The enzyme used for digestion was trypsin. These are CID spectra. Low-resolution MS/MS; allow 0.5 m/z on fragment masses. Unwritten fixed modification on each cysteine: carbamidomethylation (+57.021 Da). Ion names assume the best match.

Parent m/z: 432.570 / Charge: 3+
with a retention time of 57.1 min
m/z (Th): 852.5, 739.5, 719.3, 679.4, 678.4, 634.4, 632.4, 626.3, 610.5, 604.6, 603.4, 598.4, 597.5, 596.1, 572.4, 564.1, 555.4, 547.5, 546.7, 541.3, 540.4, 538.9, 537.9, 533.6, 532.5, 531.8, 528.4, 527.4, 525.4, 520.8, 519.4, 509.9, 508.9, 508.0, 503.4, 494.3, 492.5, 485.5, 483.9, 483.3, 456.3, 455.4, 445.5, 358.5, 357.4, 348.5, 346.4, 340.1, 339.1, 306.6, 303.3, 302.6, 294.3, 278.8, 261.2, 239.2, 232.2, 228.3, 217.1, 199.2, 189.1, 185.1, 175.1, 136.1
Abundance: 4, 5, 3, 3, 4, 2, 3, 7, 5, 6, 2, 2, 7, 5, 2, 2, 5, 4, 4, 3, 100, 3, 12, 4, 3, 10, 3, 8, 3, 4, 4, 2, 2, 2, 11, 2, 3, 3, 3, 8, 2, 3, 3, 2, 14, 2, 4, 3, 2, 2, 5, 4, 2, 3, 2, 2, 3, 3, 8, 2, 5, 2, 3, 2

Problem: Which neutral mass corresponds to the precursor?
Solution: First m/z − 1.00728, then × 3: 1294.688 Da.

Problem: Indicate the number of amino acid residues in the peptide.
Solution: Residues: 11.

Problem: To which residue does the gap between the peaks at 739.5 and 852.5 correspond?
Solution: The step is 113.0; leucine or isoleucine (L/I) has residue mass 113.1 and matches it.

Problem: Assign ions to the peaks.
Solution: 261.2: y2 +NK | 626.3: y5 +VHE | 739.5: y6 +I | 852.5: y7 +L | 483.3: y8^2 +I | 540.4: y9^2 +N | 217.1: b2 +SE | 189.1: a2 | 531.8: y9-NH3^2 or y9-H2O^2

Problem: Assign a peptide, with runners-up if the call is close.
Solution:
  SENILIVHENK (prob. 99%)